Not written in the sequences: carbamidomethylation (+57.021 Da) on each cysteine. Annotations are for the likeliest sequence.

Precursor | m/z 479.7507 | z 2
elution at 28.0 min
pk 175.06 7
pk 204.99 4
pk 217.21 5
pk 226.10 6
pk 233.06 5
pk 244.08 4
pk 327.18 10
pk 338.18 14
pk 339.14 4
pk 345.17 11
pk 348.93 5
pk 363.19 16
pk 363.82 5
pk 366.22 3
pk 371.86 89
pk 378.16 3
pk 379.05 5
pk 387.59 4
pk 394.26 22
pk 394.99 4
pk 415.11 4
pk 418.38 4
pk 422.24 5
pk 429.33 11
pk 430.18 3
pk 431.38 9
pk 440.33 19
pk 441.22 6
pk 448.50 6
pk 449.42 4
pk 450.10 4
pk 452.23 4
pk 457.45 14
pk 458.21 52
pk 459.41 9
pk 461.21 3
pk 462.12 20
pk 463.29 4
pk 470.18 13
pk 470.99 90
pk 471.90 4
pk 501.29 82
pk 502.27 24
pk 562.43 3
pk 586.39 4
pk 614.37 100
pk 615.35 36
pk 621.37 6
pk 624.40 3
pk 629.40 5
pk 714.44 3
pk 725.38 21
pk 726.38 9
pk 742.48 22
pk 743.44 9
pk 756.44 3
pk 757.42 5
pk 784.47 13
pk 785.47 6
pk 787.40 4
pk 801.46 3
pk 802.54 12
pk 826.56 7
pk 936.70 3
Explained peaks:
y1 +R 175.06
y2 +Y 338.18
y3 +Y 501.29
y4 +L 614.37
y5 +K 742.48
y5 2+ 371.86
y6 2+ +D 429.33
b2 +TD 217.21
b3 +K 345.17
b4 +L 458.21
b5 +Y 621.37
b6 +Y 784.47
y5-NH3 725.38
b3-H2O 327.18
b4-H2O 440.33
a6 756.44
p-H2O 2+ 470.99
b4 13C 459.41
y3 13C 502.27
y4 13C 615.35
y5-NH3 13C 726.38
y5 13C 743.44
b6 13C 785.47
Proposed sequence: TDKLYYR [fairly confident, 90%]
Calculated mass: 957.4920 Da
Precursor mass error: -5.4 ppm
Explained intensity: 72%
Cleavages seen: 6 of 6
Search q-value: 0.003
Organism: Thermaerobacillus caldiproteolyticus
Observed mass: 957.487 Da
Termini: one end was not made by the enzyme
Residues whose order the peaks leave open: none

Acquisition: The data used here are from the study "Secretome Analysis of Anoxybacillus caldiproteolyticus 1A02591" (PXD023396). Sample source (organism): Thermaerobacillus caldiproteolyticus. Sample conditions: strain: 1A02591; material: culture supernatant (secretome); medium: casein medium (0.3% casein, 0.2% yeast extract, artificial seawater, pH 7.5); time: 12 h growth at 55°C; extract: TCA/acetone precipitated proteins, trypsin digest; genome: JAEILW000000000. Digest: trypsin. Fragmentation was carried out by CID, with LTQ Orbitrap Elite as the instrument. The fragment scans are low resolution (about ±0.5 m/z).